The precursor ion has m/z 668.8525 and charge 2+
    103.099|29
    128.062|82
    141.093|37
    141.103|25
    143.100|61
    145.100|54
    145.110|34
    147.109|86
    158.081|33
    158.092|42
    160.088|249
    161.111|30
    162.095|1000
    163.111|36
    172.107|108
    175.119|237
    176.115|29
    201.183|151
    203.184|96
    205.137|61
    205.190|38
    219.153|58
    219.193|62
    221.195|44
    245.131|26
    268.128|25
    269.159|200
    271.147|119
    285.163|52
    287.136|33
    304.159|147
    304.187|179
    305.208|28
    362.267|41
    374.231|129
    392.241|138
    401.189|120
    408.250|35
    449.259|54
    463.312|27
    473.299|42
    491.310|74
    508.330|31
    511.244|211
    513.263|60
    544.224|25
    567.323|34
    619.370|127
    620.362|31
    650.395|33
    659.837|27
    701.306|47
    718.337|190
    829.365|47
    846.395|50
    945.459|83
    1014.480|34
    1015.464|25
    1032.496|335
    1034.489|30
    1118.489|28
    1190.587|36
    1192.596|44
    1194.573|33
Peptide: [iTRAQ8plex]-SVQPTSEER
Match probability: 98%
Mods: an iTRAQ 8-plex tag on the N-terminus; Chemical formula: C48[13C]7H93N16[15N]O21; Calculated mass: 1335.6937 Da; Bond coverage: 5 of 8; From protein: Septin-9 (SEPTIN9, Q9UHD8); Precursor neutral mass: 1335.690 Da
Ion assignments: y1-NH3 at 158.092, y1 at 175.119, y2-NH3 at 287.136, y2 at 304.159, b1 at 392.241, a2 at 463.312, b2-H2O at 473.299, b2 at 491.310, internal PTSEE at 544.224, b3 at 619.370, parent-H2O²⁺ at 659.837, y6-NH3 at 701.306, y6 at 718.337, y7-NH3 at 829.365, y7 at 846.395, y8 at 945.459

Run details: Species: Homo sapiens. Sample conditions: material: uterosacral ligament connective tissue. For digestion, trypsin was used. Tandem mass spectra were obtained on Q Exactive.